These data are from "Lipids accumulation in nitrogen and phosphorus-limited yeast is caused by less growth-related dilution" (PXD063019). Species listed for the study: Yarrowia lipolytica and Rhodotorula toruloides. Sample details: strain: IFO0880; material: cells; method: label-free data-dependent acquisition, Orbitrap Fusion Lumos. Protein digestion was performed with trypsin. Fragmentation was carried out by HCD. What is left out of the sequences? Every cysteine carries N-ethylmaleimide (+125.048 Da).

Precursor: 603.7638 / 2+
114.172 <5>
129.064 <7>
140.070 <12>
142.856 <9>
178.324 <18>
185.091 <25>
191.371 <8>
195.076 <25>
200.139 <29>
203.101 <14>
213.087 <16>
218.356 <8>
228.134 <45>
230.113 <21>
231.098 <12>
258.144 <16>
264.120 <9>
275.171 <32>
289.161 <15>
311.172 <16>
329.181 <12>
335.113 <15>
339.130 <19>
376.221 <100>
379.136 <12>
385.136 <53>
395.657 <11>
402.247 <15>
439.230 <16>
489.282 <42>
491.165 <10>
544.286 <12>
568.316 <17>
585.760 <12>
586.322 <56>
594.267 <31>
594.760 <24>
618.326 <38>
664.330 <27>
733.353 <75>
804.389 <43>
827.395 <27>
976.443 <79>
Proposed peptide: ETGDADESLNR
Probability: 99%
Modified residues: none; Error: -2.5 ppm; Cleavages seen: 7 of 10; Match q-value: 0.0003; Measured neutral mass: 1205.513 Da; Residues whose order the peaks leave open: E1-T2, G3-D4, N10-R11
Fragment assignments:
a(2)	203.101
b(2)-18	213.087
b(2)	231.098
y(2)	289.161
b(4)-18	385.136
y(3)	402.247
y(4)	489.282
parent-18^2	594.760
y(5)	618.326
y(6)	733.353
y(7)	804.389
y(9)	976.443